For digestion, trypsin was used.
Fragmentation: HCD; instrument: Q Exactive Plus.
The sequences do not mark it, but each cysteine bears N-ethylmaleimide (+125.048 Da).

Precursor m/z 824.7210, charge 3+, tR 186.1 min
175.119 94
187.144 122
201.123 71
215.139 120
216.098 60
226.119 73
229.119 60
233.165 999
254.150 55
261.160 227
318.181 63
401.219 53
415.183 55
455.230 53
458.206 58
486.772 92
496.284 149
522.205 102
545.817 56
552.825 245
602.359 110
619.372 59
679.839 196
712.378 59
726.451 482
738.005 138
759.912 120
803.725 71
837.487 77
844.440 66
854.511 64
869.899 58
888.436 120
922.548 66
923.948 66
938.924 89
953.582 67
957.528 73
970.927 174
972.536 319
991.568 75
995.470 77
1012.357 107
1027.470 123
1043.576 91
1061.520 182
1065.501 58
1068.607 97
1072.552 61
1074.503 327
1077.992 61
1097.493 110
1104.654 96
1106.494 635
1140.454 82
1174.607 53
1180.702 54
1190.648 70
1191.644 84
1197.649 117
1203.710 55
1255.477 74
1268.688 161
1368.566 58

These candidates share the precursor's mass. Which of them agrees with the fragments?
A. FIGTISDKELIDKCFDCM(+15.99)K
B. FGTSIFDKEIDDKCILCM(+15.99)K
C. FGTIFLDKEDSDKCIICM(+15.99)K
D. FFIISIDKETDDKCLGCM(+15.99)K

A

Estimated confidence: confident
Identified fragments:
- y3, 522.205
- y6, 1012.357
- y7, 1140.454
- y8, 1255.477
- y9, 1368.566
- y12++, 869.899
- y14++, 970.927
- y15++, 1027.470
- y16++, 1077.992
- y17++, 1106.494
- y17+++, 738.005
- b2, 261.160
- b3, 318.181
- y3-CH4SO, 458.206
- y14-CH4SO++, 938.924
- y15-CH4SO++, 995.470
- y17-CH4SO++, 1074.503
- y17-H2O++, 1097.493
- b4-H2O, 401.219
- a2, 233.165
Likely also present: GIHKLEIEALVAEDVQPQLQLK [z=3] - y6 726.451, y7 854.511, y8 953.582, y9 1068.607, y10 1197.649, b11 1203.710, y11 1268.688